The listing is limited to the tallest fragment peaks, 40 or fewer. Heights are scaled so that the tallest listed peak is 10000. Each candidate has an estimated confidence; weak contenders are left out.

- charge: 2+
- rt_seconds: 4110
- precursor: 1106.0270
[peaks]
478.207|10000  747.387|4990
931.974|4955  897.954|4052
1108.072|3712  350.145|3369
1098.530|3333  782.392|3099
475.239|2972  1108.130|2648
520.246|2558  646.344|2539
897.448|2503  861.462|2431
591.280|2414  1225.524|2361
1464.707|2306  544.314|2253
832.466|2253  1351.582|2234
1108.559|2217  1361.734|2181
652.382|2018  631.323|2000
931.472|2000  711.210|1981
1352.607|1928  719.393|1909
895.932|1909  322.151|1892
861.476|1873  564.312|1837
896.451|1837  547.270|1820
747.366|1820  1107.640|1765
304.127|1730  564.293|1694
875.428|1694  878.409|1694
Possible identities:
1. YWAGIGVLQSC(cam)ESALTHYR (0.90)
Chemical formula: C99H147N27O29S
Calculated mass: 2210.0579 Da
Precursor error: -8.3 ppm
Explained intensity: 33%
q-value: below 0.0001
Protein match: Protein sel-1 homolog 1 (SEL1L, Q9UBV2)
Protein's organism: Homo sapiens
Measured neutral mass: 2210.039 Da
Explained peaks: a2 (322.151) | b2 (350.145) | y3 (475.239) | b4 (478.207) | b7 (747.387) | y13 2+ (782.392) | y16 2+ (895.932) | y17 2+ (931.472) | y11 (1351.582) | y12 (1464.707)

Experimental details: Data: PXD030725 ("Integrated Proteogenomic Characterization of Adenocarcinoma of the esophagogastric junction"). The biological source of the sample is Homo sapiens. Tissue ground under liquid nitrogen, lysed, TCA precipitated, trypsin digested; phosphopeptides enriched by IMAC; nanoElute reversed-phase gradient, timsTOF Pro in PASEF mode. Experimental condition: material: esophagogastric junction tissue. The proteins had been digested by trypsin.